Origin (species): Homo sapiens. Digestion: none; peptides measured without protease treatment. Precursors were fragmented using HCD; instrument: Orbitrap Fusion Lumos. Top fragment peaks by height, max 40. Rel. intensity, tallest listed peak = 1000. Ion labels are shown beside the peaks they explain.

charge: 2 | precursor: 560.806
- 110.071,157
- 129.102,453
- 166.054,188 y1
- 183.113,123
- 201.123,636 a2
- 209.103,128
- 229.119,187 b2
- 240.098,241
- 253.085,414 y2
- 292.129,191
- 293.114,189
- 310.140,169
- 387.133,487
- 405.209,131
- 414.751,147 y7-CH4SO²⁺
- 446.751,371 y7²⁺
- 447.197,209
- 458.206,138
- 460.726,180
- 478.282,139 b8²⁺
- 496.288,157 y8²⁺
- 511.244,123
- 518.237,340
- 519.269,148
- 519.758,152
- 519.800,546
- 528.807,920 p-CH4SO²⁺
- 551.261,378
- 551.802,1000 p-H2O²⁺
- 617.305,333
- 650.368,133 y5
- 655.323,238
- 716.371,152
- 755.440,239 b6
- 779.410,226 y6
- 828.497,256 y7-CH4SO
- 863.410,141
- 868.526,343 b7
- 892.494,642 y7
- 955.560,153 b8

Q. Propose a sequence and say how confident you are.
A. EVLERKISM(+15.99)
Conf.: firm, 99%

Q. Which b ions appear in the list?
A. b2, b6, b7 and b8.